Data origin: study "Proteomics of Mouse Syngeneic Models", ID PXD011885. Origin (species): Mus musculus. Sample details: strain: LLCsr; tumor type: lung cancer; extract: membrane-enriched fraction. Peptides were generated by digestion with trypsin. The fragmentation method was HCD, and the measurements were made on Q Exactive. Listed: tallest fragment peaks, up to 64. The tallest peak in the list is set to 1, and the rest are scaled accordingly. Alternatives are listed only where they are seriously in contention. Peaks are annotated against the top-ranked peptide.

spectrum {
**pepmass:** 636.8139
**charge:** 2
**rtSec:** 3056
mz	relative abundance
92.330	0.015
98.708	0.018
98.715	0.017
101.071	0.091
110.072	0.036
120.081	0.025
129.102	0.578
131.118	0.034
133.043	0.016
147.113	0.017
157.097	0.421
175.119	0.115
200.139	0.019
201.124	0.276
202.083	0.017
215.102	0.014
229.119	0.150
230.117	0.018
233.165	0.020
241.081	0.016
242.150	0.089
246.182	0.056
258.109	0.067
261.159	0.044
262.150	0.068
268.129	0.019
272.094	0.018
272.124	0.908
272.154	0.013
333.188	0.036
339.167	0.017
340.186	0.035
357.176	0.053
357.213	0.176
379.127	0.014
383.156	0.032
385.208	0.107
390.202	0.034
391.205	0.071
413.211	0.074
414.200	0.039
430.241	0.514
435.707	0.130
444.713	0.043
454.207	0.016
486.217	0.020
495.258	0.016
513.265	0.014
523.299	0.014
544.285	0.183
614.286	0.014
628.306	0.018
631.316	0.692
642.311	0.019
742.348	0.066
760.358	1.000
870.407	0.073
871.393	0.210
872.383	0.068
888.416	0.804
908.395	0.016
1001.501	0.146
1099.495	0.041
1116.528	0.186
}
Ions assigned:
m/z 175.119: y1
m/z 262.150: y2
m/z 333.188: y3
m/z 430.241: y4
m/z 544.285: y5
m/z 631.316: y6
m/z 760.358: y7
m/z 888.416: y8
m/z 444.713: y8^2
m/z 1001.501: y9
m/z 1116.528: y10
m/z 157.097: b2
m/z 272.124: b3
m/z 385.208: b4
m/z 513.265: b5
m/z 642.311: b6
m/z 413.211: y4-NH3
m/z 614.286: y6-NH3
m/z 742.348: y7-H2O
m/z 870.407: y8-H2O
m/z 871.393: y8-NH3
m/z 435.707: y8-H2O^2
m/z 1099.495: y10-NH3
m/z 495.258: b5-H2O
m/z 129.102: a2
m/z 357.213: a4
m/z 201.124: internal DL-CO
m/z 202.083: internal SN
m/z 215.102: internal VD
m/z 229.119: internal DL
m/z 242.150: internal LQ
m/z 258.109: internal QE
m/z 357.176: internal DLQ
m/z 486.217: internal DLQE
m/z 101.071: imm(Q)
Peptide matches:
1. GVDLQESNPASR [confident, 99%]
Theoretical neutral mass: 1271.6106 Da; Precursor mass error: +2.1 ppm; Share of listed intensity explained: 91%; Residues whose order the peaks leave open: G1-V2